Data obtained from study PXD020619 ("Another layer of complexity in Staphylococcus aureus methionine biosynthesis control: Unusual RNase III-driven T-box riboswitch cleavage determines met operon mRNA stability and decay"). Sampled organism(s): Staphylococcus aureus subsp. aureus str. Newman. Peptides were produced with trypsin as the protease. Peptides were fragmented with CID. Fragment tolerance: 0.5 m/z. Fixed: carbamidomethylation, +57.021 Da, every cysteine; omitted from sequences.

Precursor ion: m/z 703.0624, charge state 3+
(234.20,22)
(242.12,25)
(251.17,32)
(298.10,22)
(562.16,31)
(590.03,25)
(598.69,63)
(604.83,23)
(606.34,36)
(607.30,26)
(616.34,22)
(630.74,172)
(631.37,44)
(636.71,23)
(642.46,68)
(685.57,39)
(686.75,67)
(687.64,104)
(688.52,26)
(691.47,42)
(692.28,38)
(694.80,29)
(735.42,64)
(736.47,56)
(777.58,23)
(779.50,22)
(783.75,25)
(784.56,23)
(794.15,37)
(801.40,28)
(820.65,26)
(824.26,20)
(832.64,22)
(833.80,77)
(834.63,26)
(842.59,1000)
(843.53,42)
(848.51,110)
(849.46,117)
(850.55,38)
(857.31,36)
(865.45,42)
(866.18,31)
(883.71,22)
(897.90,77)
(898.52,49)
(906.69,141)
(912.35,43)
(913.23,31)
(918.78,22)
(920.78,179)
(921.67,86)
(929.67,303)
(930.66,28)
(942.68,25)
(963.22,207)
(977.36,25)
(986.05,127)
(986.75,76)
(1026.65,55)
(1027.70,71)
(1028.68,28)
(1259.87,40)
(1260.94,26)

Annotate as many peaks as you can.
1026.65 y9, 1259.87 y11 +PK(+8.01), 630.74 y11++, 986.05 y17++, 251.17 b2 +HL, 606.34 b5 +QQV, 735.42 b6 +E, 848.51 b7 +L, 1260.94 y11 iso1

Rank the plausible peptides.
HLQQVELPK(+8.01)NEVEIVSTK(+8.01)
Probability: 0.99
Lower-ranked matches: -

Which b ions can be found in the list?
b2, b5, b6 and b7.

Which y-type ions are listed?
y9, y11 and y17.

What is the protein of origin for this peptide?
Carbamoyl phosphate synthase small chain (carA, P63729), residues 145 to 162.

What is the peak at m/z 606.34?
m/z 606.34: b5, the first 5 residues (HLQQV), charge 1+.